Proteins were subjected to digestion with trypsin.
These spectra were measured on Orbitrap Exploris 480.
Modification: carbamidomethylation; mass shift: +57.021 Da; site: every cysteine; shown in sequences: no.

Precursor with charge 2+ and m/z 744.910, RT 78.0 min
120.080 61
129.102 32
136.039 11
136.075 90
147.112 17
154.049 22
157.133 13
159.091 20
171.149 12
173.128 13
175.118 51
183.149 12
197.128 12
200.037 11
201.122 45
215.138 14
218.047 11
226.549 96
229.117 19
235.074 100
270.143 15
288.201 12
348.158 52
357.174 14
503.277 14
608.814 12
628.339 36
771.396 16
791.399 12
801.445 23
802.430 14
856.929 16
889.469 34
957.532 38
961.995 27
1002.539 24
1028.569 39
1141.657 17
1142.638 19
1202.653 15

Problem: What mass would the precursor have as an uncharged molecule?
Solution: The calculation (m/z − 1.00728) × 2 returns 1487.805 Da.

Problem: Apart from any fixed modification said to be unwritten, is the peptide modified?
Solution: Yes, report oxidation on M2.

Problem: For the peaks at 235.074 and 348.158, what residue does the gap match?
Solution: The difference is 113.084, which corresponds to leucine or isoleucine (L/I), residue mass 113.084.

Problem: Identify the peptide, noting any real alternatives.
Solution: SM(ox)ILAGVNALADAVK
Assignment confidence: 99%

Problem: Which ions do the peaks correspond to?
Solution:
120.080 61 ?
129.102 32 y1-H2O
136.039 11 ?
136.075 90 ?
147.112 17 y1
154.049 22 ?
157.133 13 ?
159.091 20 ?
171.149 12 ?
173.128 13 ?
175.118 51 ?
183.149 12 ?
197.128 12 ?
200.037 11 ?
201.122 45 ?
215.138 14 ?
218.047 11 ?
226.549 96 ?
229.117 19 ?
235.074 100 b2
270.143 15 ?
288.201 12 ?
348.158 52 b3
357.174 14 internal ADAV
503.277 14 y5
608.814 12 ?
628.339 36 ?
771.396 16 ?
791.399 12 ?
801.445 23 y8
802.430 14 ?
856.929 16 ?
889.469 34 ?
957.532 38 y10
961.995 27 ?
1002.539 24 ?
1028.569 39 y11
1141.657 17 y12
1142.638 19 ?
1202.653 15 ?